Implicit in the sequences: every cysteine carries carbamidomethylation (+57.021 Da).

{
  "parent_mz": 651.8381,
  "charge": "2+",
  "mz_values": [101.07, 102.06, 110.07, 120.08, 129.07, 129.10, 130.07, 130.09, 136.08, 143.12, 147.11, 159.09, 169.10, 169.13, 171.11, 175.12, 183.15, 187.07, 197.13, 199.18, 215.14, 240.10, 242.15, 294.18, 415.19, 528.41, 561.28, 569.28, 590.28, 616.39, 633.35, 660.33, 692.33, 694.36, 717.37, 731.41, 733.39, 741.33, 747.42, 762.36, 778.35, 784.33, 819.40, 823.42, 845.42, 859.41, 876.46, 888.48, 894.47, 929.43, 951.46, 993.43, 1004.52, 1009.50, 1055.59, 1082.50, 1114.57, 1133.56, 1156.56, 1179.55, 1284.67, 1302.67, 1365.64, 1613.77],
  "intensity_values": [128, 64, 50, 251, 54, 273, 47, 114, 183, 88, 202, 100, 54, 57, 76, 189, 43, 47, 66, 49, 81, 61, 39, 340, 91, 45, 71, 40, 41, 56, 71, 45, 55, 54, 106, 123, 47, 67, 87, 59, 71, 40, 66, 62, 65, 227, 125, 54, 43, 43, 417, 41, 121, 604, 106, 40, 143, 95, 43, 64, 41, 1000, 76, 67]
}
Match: [Acetyl]-TDRPPTLADFK
Est. probability: 99%
Calculated mass: 1301.6616 Da
Precursor error: +0.1 ppm
Bonds covered: 5 of 10
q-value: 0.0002
Neutral mass: 1301.662 Da
Interpreted peaks: 147.11: y1; 294.18: y2; 888.48: y8; 415.19: b3; 823.42: b7; 894.47: b8; 1009.50: b9; 1156.56: b10; 129.10: y1-H2O; 130.09: y1-NH3; 692.33: b6-H2O; 876.46: b8-H2O; 1302.67: parent; 120.08: imm. F

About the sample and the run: This sample is of Trypanosoma brucei origin. Recorded for this sample: material: cells; time: bloodstream form. Proteins were digested with trypsin. Instrument used: Q Exactive. Fragments with a clear isotope pattern were recalculated as singly charged ions.